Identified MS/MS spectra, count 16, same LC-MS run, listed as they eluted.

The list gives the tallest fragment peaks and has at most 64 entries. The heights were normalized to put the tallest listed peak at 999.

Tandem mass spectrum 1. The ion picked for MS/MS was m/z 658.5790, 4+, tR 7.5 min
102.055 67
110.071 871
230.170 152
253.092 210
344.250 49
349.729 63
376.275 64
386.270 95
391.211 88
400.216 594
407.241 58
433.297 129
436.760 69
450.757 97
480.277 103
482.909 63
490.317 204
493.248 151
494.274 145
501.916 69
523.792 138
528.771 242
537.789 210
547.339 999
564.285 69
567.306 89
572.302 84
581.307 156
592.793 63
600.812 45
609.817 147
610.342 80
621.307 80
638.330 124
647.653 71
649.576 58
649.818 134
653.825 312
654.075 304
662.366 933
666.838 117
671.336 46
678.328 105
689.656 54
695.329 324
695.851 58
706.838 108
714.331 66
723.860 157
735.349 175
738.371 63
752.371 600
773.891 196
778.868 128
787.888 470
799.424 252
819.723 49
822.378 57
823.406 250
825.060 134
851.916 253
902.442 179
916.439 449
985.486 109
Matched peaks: y1 = 376.275, y2 = 433.297, y3 = 490.317, y4 = 547.339, y5 = 662.366, y6 = 799.424, y6^2 = 400.216, y8 = 985.486, y8^2 = 493.248, y9^2 = 528.771, y10^2 = 564.285, y11^2 = 592.793, y12^2 = 621.307, y13^2 = 649.818, y14^2 = 678.328, y15^2 = 706.838, y16^2 = 735.349, y17^2 = 778.868, y18^2 = 822.378, b1 = 386.270, b6^2 = 407.241, b7^2 = 450.757, b8^2 = 494.274, b9^2 = 537.789, b10^2 = 581.307, b11^2 = 609.817, b12^2 = 638.330, b13^2 = 666.838, b15^2 = 723.860, b16^2 = 752.371, b17^2 = 787.888, b18^2 = 823.406, b19^2 = 851.916, b20^2 = 916.439, b22^3 = 695.329, b23^3 = 714.331, y6-18^2 = 391.211, b10-18^2 = 572.302, b11-18^2 = 600.812, p-18^4 = 653.825, p-17^4 = 654.075, int(HD) = 253.092, Imm-E = 102.055, Imm-H = 110.071, cleaved tag = 230.170
Candidate: (+229.16)-RPGSVSSSSSGGGGGGAAGEHDGGGK(+229.16) as its M+1 isotope
Confidence: 0.99
Alternative assignments: none close
Protein's organism: Gallus gallus; Precursor neutral mass: 2630.287 Da (M+1 peak); Stretches of unproven order: P2-S6

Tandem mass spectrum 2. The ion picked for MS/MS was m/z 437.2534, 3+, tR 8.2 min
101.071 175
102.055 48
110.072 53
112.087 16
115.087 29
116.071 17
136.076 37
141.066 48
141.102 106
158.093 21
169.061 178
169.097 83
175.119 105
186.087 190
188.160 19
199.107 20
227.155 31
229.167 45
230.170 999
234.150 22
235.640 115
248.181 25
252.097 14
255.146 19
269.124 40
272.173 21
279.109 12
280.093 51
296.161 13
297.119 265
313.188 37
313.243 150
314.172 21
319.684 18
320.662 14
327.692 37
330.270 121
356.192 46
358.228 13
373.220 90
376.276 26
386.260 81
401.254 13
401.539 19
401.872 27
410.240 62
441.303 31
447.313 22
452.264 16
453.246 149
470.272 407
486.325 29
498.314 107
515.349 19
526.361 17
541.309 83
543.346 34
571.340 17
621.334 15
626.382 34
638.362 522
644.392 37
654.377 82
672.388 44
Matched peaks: y1 = 175.119, y3 = 373.220, y4 = 470.272, y4^2 = 235.640, y5 = 541.309, y6 = 638.362, y6^2 = 319.684, y7^2 = 498.314, b4 = 672.388, y1-17 = 158.093, y3-17 = 356.192, y4-18 = 452.264, y4-17 = 453.246, y6-17 = 621.334, b2-18 = 169.061, b3-18 = 297.119, b4-18 = 654.377, b4-18^2 = 327.692, a1 = 102.055, a4 = 644.392, int(PA-28) = 141.102, int(PA) = 169.097, int(GQ) = 186.087, int(PT) = 199.107, int(PPT) = 296.161, int(QK(+229.16)) = 486.325, int(GQK(+229.16)) = 543.346, Imm-Q = 101.071, Imm-R-17 = 112.087, cleaved tag = 230.170
Candidate: EGQK(+229.16)PAPPTR
Confidence: 0.98
Alternative assignments: none close
Mass error: +2.3 ppm; Protein's organism: Gallus gallus; Precursor neutral mass: 1308.738 Da; Stretches of unproven order: E1-Q3, P8-T9

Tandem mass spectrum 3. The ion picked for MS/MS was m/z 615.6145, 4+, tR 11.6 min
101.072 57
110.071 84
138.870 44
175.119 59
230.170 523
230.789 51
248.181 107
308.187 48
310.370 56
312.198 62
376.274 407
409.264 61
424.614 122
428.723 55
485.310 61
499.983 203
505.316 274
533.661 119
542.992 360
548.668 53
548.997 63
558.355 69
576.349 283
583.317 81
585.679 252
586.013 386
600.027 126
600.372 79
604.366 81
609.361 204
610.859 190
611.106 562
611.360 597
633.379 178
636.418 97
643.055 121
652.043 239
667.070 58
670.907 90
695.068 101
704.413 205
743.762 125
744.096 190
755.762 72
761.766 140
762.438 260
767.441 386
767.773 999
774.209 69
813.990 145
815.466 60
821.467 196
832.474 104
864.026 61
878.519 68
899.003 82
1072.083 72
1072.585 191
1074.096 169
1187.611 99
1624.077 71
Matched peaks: y1 = 376.274, y2 = 505.316, y3 = 633.379, y4 = 704.413, y5 = 832.474, y8 = 1187.611, y10^2 = 821.467, y11^3 = 667.070, b3^2 = 409.264, b5^2 = 636.418, b5^3 = 424.614, b7^3 = 499.983, b8^2 = 813.990, b8^3 = 542.992, b9^3 = 585.679, b10^3 = 609.361, b11^3 = 652.043, b12^3 = 695.068, y3-18^2 = 308.187, p-18^4 = 610.859, p-17^4 = 611.106, Imm-Q = 101.072, cleaved tag = 230.170, b9^3 13C = 586.013, p-17^4 13C = 611.360
Candidate: (+229.16)-TEK(+229.16)PK(+229.16)PEEQAQEK(+229.16) as its M+1 isotope
Confidence: 0.99
Alternative assignments: none close
Protein's organism: Gallus gallus; Precursor neutral mass: 2458.429 Da (M+1 peak); Stretches of unproven order: T1-E2, P4-K5, P6-E7

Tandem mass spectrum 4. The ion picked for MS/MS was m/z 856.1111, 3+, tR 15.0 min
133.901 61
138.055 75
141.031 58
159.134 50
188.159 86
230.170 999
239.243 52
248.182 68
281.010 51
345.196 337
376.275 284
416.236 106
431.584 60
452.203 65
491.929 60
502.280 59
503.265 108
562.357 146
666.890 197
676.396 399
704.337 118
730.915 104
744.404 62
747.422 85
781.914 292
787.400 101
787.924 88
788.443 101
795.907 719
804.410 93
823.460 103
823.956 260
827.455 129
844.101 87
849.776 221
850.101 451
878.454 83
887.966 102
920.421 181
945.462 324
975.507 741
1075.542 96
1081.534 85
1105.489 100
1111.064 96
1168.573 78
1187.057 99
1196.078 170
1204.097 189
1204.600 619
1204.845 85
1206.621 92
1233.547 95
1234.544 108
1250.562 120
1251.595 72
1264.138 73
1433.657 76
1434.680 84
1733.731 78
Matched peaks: y1 = 376.275, y2 = 562.357, y3 = 676.396, y5 = 878.454, y6 = 975.507, y7^2 = 666.890, y8^2 = 730.915, y9^2 = 787.924, y10^2 = 823.460, y15^2 = 1075.542, y16^2 = 1111.064, b1 = 345.196, b2 = 416.236, b3 = 503.265, b5 = 704.337, b7 = 920.421, b9 = 1105.489, b10 = 1233.547, b11^2 = 795.907, b14^2 = 945.462, b11-17^2 = 787.400, p-18^3 = 849.776, p-17^3 = 850.101, cleaved tag = 230.170, y10^2 13C = 823.956, b10 13C = 1234.544
Candidate: (+229.16)-DASSNSEANQK(+229.16)PSDNWK(+229.16) as its M+1 isotope
Confidence: 0.99
Alternative assignments: none close
Protein's organism: Gallus gallus; Precursor neutral mass: 2565.311 Da (M+1 peak); Stretches of unproven order: S4-N5, S6-E7, S13-D14

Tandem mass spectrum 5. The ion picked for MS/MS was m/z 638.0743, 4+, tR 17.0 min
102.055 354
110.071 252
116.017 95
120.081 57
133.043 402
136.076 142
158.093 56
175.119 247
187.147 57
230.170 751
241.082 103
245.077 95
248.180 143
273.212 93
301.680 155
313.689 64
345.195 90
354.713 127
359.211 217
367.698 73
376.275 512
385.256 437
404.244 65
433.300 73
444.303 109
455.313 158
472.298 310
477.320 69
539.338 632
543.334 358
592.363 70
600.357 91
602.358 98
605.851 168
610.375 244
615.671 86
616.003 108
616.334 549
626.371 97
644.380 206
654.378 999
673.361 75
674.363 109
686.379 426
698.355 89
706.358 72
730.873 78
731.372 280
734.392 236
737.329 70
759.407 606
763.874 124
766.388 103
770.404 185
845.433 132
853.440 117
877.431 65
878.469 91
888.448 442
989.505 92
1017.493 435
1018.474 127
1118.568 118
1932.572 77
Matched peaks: y1 = 376.275, y2 = 539.338, y3 = 610.375, y4 = 770.404, y7^2 = 686.379, y8^2 = 766.388, b1 = 359.211, b2 = 472.298, b3 = 543.334, b4 = 644.380, b5 = 759.407, b6 = 888.448, b7 = 1017.493, y3-18 = 592.363, y5-64 = 853.440, y7-64^2 = 654.378, y8-64^2 = 734.392, b4-18 = 626.371, a2 = 444.303, Imm-E = 102.055, Imm-C(cam) = 133.043, Imm-Y = 136.076, cleaved tag = 230.170
Candidate: (+229.16)-ELATDEEC(+57.02)PK(+229.16)M(+15.99)C(+57.02)AYK(+229.16) as its M+1 isotope
Confidence: 0.90
Alternative assignments: (+229.16)-ELATDEEC(+57.02)P(+15.99)K(+229.16)MC(+57.02)AYK(+229.16) as its M+1 isotope, probability 0.05
Too few site-determining ions to place the modification firmly.
Precursor neutral mass: 2548.268 Da (M+1 peak); Stretches of unproven order: P9-M11

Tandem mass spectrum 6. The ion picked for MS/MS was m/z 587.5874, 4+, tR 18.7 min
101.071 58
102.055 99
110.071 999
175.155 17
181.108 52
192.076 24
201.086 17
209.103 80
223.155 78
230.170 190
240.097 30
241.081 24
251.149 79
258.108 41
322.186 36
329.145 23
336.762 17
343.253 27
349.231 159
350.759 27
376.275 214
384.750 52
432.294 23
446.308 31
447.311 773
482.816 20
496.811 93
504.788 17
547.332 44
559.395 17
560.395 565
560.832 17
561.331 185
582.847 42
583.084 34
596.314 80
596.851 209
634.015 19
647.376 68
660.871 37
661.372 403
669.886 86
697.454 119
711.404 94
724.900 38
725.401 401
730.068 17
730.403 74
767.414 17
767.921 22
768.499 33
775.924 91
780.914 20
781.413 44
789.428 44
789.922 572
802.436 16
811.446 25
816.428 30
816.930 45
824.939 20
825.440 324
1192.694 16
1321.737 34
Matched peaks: y1 = 376.275, y2 = 447.311, y3 = 560.395, y4 = 697.454, y4^2 = 349.231, y5^2 = 384.750, b1 = 343.253, b2^2 = 350.759, b3^2 = 432.294, b4^2 = 496.811, b5^2 = 561.331, b6 = 1192.694, b6^2 = 596.851, b7 = 1321.737, b7^2 = 661.372, b8^2 = 725.401, b9^2 = 789.922, b10^2 = 825.440, b11^3 = 596.314, b12^3 = 634.015, y7-17^2 = 504.788, b9-18^2 = 780.914, b9-17^2 = 781.413, b10-18^2 = 816.428, b10-17^2 = 816.930, p-17^4 = 583.084, int(AH-28) = 181.108, int(EA) = 201.086, int(AH) = 209.103, int(HL-28) = 223.155, int(EQ-18) = 240.097, int(HL) = 251.149, int(EQ) = 258.108, int(AHL) = 322.186, int(AEQ) = 329.145, Imm-Q = 101.071, Imm-E = 102.055, Imm-H = 110.071, cleaved tag = 230.170
Candidate: (+229.16)-LK(+229.16)YEEAEQEAHLAK(+229.16) as its M+1 isotope
Confidence: 0.99
Alternative assignments: none close
Protein's organism: Gallus gallus; Precursor neutral mass: 2346.320 Da (M+1 peak); Stretches of unproven order: none

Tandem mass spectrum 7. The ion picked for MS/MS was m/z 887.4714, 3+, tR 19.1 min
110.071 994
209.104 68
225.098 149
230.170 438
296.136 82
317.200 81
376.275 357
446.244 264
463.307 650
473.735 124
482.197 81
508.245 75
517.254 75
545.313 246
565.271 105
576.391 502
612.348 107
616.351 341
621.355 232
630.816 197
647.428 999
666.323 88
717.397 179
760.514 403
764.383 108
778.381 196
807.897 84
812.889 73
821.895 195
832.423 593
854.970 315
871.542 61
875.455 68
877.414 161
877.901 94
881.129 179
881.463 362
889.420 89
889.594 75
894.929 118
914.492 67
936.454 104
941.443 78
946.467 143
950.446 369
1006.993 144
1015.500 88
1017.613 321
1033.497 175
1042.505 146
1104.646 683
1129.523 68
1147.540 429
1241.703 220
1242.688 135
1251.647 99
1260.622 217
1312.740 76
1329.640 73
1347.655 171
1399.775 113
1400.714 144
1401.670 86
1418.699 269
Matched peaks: y1 = 376.275, y2 = 463.307, y3 = 576.391, y4 = 647.428, y5 = 760.514, y7 = 1017.613, y8 = 1104.646, y9 = 1241.703, y9^2 = 621.355, y10 = 1312.740, y11 = 1399.775, y16^2 = 914.492, b1 = 317.200, b2 = 446.244, b3 = 545.313, b4 = 616.351, b5 = 717.397, b6 = 832.423, b8 = 946.467, b9 = 1033.497, b10 = 1147.540, b11 = 1260.622, b12 = 1347.655, b13 = 1418.699, b14^2 = 778.381, b15^2 = 821.895, b17^2 = 950.446, b18^2 = 1006.993, b19^2 = 1042.505, y6-17 = 871.542, y9-18^2 = 612.348, b10-18 = 1129.523, b12-18 = 1329.640, b13-17 = 1401.670, b15-18^2 = 812.889, b16-18^2 = 877.414, b16-17^2 = 877.901, b17-18^2 = 941.443, p-18^3 = 881.129, p-17^3 = 881.463, int(AH) = 209.104, int(HS) = 225.098, int(SAH) = 296.136, int(HSEQ) = 482.197, Imm-H = 110.071, cleaved tag = 230.170
Candidate: (+229.16)-SEVATDGGSNISAHSEQIALSK(+229.16) as its M+1 isotope
Confidence: 0.99
Alternative assignments: none close
Protein's organism: Gallus gallus; Precursor neutral mass: 2659.392 Da (M+1 peak); Stretches of unproven order: E16-Q17

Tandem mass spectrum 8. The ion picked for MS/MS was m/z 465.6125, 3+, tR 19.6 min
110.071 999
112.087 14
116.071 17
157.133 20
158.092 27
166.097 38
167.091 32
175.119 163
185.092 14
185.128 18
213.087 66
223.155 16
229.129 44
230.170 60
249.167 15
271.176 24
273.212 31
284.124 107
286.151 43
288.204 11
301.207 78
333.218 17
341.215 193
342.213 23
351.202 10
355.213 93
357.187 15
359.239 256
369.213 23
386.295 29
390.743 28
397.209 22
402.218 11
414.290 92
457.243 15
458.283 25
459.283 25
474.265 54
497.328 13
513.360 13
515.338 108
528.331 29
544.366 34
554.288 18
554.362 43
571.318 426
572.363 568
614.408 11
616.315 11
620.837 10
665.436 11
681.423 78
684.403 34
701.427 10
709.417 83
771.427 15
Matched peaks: y1 = 175.119, y2 = 288.204, y3 = 359.239, y4 = 474.265, y5 = 571.318, y6 = 684.403, b1 = 301.207, b2 = 414.290, b3 = 515.338, b4 = 572.363, b5 = 709.417, b5^2 = 355.213, y1-17 = 158.092, y2-17 = 271.176, y3-17 = 342.213, y4-17 = 457.243, y5-17 = 554.288, b3-18 = 497.328, a1 = 273.212, a2 = 386.295, a4 = 544.366, a5 = 681.423, int(AL-28) = 157.133, int(PD-28) = 185.092, int(AL) = 185.128, int(PD) = 213.087, int(PDA) = 284.124, int(IPDA) = 397.209, Imm-H = 110.071, Imm-R-17 = 112.087, cleaved tag = 230.170
Candidate: (+229.16)-AITGHIPDALR as its M+2 isotope
Confidence: 0.99
Alternative assignments: none close
Precursor neutral mass: 1393.816 Da (M+2 peak); Stretches of unproven order: none

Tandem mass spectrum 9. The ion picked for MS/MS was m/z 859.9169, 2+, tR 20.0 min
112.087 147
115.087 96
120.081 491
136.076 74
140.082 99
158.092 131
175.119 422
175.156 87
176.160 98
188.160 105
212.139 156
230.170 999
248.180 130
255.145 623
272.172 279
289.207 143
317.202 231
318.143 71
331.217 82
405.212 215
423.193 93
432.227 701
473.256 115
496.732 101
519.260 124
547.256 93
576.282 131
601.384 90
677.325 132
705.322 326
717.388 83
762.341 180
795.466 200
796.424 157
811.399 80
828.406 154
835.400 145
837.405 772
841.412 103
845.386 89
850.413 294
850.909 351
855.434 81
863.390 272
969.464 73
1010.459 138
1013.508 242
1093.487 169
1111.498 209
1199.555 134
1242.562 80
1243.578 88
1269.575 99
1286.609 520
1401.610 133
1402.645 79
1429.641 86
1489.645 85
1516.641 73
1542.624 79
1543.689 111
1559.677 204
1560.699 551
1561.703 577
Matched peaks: y1 = 175.119, y2 = 272.172, y7 = 855.434, y9 = 1013.508, y11 = 1199.555, y12 = 1286.609, y13 = 1401.610, b1 = 317.202, b2 = 432.227, b3 = 519.260, b4 = 576.282, b5 = 705.322, b6 = 762.341, b7 = 863.390, b8 = 1010.459, b9 = 1111.498, b13 = 1543.689, y1-17 = 158.092, y2-17 = 255.145, y12-17 = 1269.575, b7-18 = 845.386, b9-18 = 1093.487, a1 = 289.207, a5 = 677.325, a7 = 835.400, p-18^2 = 850.413, p-17^2 = 850.909, Imm-R-17 = 112.087, Imm-F = 120.081, cleaved tag = 230.170
Candidate: (+229.16)-SDSGEGTFTFSTPR as its M+1 isotope
Confidence: 0.99
Alternative assignments: none close
Protein's organism: Gallus gallus; Precursor neutral mass: 1717.819 Da (M+1 peak); Stretches of unproven order: F10-T12

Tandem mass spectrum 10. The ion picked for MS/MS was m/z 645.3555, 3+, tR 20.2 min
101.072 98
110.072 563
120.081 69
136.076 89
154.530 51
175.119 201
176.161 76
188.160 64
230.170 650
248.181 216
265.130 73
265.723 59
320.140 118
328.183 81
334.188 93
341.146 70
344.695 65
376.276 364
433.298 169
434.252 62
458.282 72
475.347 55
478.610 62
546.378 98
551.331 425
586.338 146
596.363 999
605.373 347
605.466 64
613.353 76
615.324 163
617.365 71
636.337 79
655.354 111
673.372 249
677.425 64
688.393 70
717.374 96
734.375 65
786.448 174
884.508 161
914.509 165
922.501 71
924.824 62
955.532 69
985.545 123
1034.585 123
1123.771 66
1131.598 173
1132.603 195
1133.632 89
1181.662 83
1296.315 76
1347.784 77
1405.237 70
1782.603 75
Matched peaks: y1 = 175.119, y5 = 615.324, b2 = 458.282, b3 = 586.338, b4 = 673.372, b5 = 786.448, b6 = 914.509, b7 = 985.545, b9 = 1181.662, y8-64 = 884.508, b4-18 = 655.354, int(PVH) = 334.188, Imm-Q = 101.072, Imm-H = 110.072, cleaved tag = 230.170
Candidate: (+229.16)-DLQSLQAPVHPVPM(+15.99)R as its M+1 isotope
Confidence: 0.90
Alternative assignments: none close
Protein's organism: Gallus gallus; Precursor neutral mass: 1933.045 Da (M+1 peak); Stretches of unproven order: D1-L2, P8-V9, P11-M14

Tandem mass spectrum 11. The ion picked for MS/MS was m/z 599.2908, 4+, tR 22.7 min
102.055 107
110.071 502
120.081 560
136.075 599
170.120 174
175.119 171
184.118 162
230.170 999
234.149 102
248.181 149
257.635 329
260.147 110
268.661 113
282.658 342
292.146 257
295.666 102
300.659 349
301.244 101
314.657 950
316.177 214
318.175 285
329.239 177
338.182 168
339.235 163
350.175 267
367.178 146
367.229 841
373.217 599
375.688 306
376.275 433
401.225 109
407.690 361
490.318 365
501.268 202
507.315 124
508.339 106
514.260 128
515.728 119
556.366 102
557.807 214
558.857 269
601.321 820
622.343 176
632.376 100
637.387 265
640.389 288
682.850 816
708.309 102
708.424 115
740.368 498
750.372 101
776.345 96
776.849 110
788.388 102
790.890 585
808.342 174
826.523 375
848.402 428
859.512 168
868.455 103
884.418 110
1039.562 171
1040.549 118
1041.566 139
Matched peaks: y1 = 376.275, y2 = 490.318, y3 = 637.387, y4 = 708.424, y7^2 = 501.268, y8^2 = 557.807, y9^2 = 601.321, y10^2 = 682.850, y11^2 = 740.368, y12^2 = 790.890, y13^2 = 848.402, b1 = 367.229, b1^2 = 184.118, b2 = 514.260, b2^2 = 257.635, b3^2 = 314.657, b4^2 = 350.175, b5^2 = 407.690, b7^2 = 515.728, b12^2 = 808.342, b5-64 = 750.372, a1 = 339.235, Imm-H = 110.071, Imm-F = 120.081, Imm-Y = 136.075, cleaved tag = 230.170
Candidate: (+229.16)-HM(+15.99)NADTDYSIAEAAFNK(+229.16) with a sodium ion in place of a proton (+21.982 Da); the site is not settled
Confidence: 0.90
Alternative assignments: none close
Protein's organism: Escherichia coli; Precursor neutral mass: 2393.134 Da

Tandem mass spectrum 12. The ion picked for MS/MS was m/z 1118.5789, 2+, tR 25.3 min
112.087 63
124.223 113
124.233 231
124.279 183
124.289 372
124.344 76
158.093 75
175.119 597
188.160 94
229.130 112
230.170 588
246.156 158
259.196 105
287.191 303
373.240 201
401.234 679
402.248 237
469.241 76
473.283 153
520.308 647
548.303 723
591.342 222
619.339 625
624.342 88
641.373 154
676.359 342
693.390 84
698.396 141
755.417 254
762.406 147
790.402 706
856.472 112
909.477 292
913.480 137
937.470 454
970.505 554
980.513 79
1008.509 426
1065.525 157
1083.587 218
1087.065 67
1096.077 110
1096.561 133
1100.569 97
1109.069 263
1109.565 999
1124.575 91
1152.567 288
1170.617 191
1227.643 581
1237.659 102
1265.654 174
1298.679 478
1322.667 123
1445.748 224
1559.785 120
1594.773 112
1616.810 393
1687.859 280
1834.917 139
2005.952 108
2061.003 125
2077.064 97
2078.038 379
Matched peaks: y1 = 175.119, y2 = 246.156, y4 = 402.248, y5 = 473.283, y7 = 641.373, y8 = 698.396, y9 = 755.417, y10 = 856.472, y11 = 913.480, y12 = 970.505, y13 = 1083.587, y14 = 1170.617, y15 = 1227.643, y16 = 1298.679, y17 = 1445.748, y18 = 1559.785, y19 = 1616.810, y20 = 1687.859, y21 = 1834.917, b1 = 287.191, b2 = 401.234, b3 = 548.303, b4 = 619.339, b5 = 676.359, b6 = 790.402, b7 = 937.470, b8 = 1008.509, b9 = 1065.525, b10 = 1152.567, b11 = 1265.654, b12 = 1322.667, b16 = 1594.773, y1-17 = 158.093, y2-17 = 229.130, y7-17 = 624.342, a1 = 259.196, a2 = 373.240, a3 = 520.308, a4 = 591.342, a6 = 762.406, a7 = 909.477, a8 = 980.513, a11 = 1237.659, p-18^2 = 1109.069, p-17^2 = 1109.565, Imm-R-17 = 112.087, cleaved tag = 230.170
Candidate: (+229.16)-GNFAGNFAGSLGGTGGPAAGVAR as its M+1 isotope
Confidence: 0.99
Alternative assignments: none close
Protein's organism: Gallus gallus; Precursor neutral mass: 2235.143 Da (M+1 peak); Stretches of unproven order: P17-A18, G20-V21

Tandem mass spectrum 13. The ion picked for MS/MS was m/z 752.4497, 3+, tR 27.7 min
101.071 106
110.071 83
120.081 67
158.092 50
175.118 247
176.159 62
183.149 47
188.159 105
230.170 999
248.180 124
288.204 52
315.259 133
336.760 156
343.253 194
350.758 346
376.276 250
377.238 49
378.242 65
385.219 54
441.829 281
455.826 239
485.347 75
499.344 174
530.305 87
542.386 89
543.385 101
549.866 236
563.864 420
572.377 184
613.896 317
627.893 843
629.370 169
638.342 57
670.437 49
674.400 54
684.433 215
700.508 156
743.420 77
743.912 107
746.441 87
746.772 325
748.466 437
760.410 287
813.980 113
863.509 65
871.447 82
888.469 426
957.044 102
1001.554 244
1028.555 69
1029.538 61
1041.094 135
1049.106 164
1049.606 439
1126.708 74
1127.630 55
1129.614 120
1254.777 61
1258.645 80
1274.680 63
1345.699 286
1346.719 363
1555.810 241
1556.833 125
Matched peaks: y1 = 175.118, y2 = 288.204, y4 = 530.305, y5 = 629.370, y6 = 760.410, y7 = 888.469, y8 = 1001.554, y9 = 1129.614, y10 = 1258.645, y11 = 1345.699, y13 = 1555.810, y14^2 = 957.044, b1 = 343.253, b2 = 700.508, b2^2 = 350.758, b4^2 = 455.826, b5^2 = 499.344, b6 = 1126.708, b6^2 = 563.864, b7 = 1254.777, b7^2 = 627.893, b8^2 = 684.433, b9^2 = 748.466, b10^2 = 813.980, b11^2 = 863.509, b14^2 = 1041.094, y1-17 = 158.092, y3-17 = 385.219, y7-17 = 871.447, a1 = 315.259, p-18^3 = 746.441, p-17^3 = 746.772, Imm-Q = 101.071, cleaved tag = 230.170
Candidate: (+229.16)-LK(+229.16)PISEQIQMVQNLR
Confidence: 0.99
Alternative assignments: none close
Mass error: +1.6 ppm; Protein's organism: Gallus gallus; Precursor neutral mass: 2254.327 Da; Cleavage: one end was not made by the enzyme; Stretches of unproven order: P3-I4, Q12-N13

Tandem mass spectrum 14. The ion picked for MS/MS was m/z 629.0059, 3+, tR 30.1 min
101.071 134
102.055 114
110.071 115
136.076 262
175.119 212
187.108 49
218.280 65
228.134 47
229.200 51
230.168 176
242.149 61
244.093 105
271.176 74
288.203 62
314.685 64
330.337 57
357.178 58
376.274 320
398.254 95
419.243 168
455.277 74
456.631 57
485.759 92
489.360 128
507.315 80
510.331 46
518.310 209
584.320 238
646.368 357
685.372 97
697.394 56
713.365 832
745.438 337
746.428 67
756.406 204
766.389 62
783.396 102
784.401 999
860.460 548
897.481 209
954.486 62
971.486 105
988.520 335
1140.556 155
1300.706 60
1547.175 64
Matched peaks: y1 = 175.119, y2 = 288.203, y3 = 419.243, y4 = 518.310, y5 = 646.368, y6 = 745.438, y7 = 860.460, y8 = 988.520, b2 = 398.254, b3 = 455.277, b4 = 584.320, b5 = 713.365, b6 = 784.401, b7 = 897.481, b9 = 1140.556, y2-17 = 271.176, y8-17 = 971.486, y8-18^2 = 485.759, b6-18 = 766.389, a5 = 685.372, a6 = 756.406, int(VQ) = 228.134, int(LQ) = 242.149, int(QD) = 244.093, int(LQD) = 357.178, Imm-Q = 101.071, Imm-E = 102.055, cleaved tag = 230.168
Candidate: (+229.16)-PAGEEALQDVQVMLR
Confidence: 0.99
Alternative assignments: none close
Mass error: -1.0 ppm; Protein's organism: Gallus gallus; Precursor neutral mass: 1883.996 Da; Stretches of unproven order: P1-A2

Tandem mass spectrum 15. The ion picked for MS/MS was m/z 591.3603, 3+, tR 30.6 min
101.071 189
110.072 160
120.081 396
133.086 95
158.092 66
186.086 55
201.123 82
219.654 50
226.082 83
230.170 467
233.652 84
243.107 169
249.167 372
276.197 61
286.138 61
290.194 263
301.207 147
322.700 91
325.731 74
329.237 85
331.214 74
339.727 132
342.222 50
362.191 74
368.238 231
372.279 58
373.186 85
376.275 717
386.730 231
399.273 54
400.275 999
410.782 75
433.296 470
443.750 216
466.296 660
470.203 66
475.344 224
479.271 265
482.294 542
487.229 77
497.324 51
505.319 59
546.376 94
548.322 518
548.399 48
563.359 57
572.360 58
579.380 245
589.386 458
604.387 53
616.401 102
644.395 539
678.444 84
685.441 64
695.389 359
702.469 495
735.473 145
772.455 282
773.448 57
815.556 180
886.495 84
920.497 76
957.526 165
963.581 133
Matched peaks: y1 = 376.275, y2 = 475.344, y3 = 589.386, y4 = 702.469, y5 = 815.556, b1 = 301.207, b2 = 400.275, b3 = 497.324, b4 = 644.395, b5 = 772.455, b6 = 886.495, b7 = 957.526, y3-17 = 572.360, y4-17 = 685.441, a2 = 372.279, a4 = 616.401, int(PFQ) = 373.186, int(PFQN) = 487.229, Imm-Q = 101.071, Imm-F = 120.081, cleaved tag = 230.170
Candidate: (+229.16)-AVPFQNAILNVK(+229.16)
Confidence: 0.90
Alternative assignments: none close
Mass error: -9.6 ppm; Precursor neutral mass: 1771.059 Da; Stretches of unproven order: none

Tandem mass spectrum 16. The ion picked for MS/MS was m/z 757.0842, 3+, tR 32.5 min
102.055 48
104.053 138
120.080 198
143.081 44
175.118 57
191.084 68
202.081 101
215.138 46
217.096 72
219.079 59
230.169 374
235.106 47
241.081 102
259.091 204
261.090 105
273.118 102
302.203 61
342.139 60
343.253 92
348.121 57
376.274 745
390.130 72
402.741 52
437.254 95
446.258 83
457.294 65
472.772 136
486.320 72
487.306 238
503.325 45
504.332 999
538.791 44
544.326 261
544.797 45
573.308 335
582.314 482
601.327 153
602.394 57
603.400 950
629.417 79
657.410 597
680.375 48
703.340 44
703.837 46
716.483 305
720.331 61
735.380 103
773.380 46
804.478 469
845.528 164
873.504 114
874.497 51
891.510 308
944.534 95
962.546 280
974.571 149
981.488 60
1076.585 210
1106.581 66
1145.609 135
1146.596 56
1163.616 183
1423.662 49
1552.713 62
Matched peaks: y1 = 376.274, y2 = 504.332, y3 = 603.400, y3^2 = 302.203, y4 = 716.483, y5 = 845.528, y6 = 974.571, b1 = 343.253, b2 = 457.294, b3 = 544.326, b4 = 657.410, b5 = 804.478, b6 = 891.510, b7 = 962.546, b8 = 1076.585, b9 = 1163.616, y2-18 = 486.320, y2-17 = 487.306, y7-17^2 = 544.797, b6-18 = 873.504, b7-18 = 944.534, b9-18 = 1145.609, b9-17 = 1146.596, a4 = 629.417, int(SM-28) = 191.084, int(NS) = 202.081, int(FS-18) = 217.096, int(SM) = 219.079, int(FS) = 235.106, int(EE-18) = 241.081, int(EE) = 259.091, int(ME) = 261.090, int(SAN) = 273.118, int(SME) = 348.121, int(MEE) = 390.130, Imm-E = 102.055, Imm-M = 104.053, Imm-F = 120.080, cleaved tag = 230.169
Candidate: (+229.16)-INSIFSANSMEEIVQK(+229.16) as its M+1 isotope
Confidence: 0.99
Alternative assignments: none close
Protein's organism: Gallus gallus; Precursor neutral mass: 2268.231 Da (M+1 peak); Stretches of unproven order: none

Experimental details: The sample is from Gallus gallus. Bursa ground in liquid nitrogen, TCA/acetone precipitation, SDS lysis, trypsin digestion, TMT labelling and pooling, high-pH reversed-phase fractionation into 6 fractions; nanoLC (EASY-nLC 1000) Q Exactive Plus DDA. Sample conditions: strain: specific-pathogen-free chicken; material: bursa of Fabricius; fraction: 8. Proteolysis was carried out with trypsin. Mass spectrometer: Q Exactive Plus. Fragmentation method: HCD.